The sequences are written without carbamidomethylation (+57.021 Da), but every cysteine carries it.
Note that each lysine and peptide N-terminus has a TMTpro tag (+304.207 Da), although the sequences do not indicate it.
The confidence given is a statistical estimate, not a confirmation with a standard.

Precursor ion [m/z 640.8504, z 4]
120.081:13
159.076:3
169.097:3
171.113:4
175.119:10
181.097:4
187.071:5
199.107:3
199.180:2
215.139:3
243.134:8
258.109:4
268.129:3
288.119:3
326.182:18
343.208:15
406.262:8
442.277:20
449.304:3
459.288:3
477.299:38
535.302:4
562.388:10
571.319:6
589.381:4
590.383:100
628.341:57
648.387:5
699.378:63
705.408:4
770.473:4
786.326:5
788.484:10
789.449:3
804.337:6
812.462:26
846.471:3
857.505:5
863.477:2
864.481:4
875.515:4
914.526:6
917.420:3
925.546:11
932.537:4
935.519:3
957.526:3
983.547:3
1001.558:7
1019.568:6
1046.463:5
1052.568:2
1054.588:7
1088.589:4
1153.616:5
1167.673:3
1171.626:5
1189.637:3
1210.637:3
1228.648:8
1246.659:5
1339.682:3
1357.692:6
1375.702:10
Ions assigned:
175.119: y1
343.208: y3
442.277: y4
571.319: y5
628.341: y6
699.378: y7
812.462: y8
925.546: y9
1054.588: y10
1167.673: y11
406.262: b1
477.299: b2
590.383: b3
788.484: b5
875.515: b6
932.537: b7
1019.568: b8
326.182: y3-NH3
459.288: b2-H2O
770.473: b5-H2O
857.505: b6-H2O
914.526: b7-H2O
1001.558: b8-H2O
1088.589: b9-H2O
1189.637: b10-H2O
1246.659: b11-H2O
1375.702: b12-H2O
449.304: a2
562.388: a3
159.076: TG internal
169.097: PA internal
171.113: PT-CO internal
181.097: PT-H2O internal
187.071: GE internal
199.107: PT internal
215.139: EL-CO internal
243.134: EL internal
258.109: AGE internal
288.119: TGE internal
Top hit: TALPTSGSSTGELELLAGEVPAR (almost certain)
Modified residues: only the fixed ones
Formula: C104[13C]7H187N27[15N]2O39
Theoretical neutral mass: 2559.3717 Da
From protein: Epsin-1 (Epn1, O88339)
Species: Rattus norvegicus
Observed mass: 2559.372 Da
Residues whose order the peaks leave open: P4-T5, S9-E12, P21-A22

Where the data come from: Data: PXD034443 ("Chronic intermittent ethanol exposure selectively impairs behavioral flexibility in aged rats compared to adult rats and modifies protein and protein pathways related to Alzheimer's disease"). Origin (species): Rattus norvegicus. Recorded for this sample: material: hippocampus; time: aged (70 weeks old at start); tmt mix: ethanol gavage and water gavage rats; fraction: 20. Enzyme: trypsin. The peptides were measured on Q Exactive HF.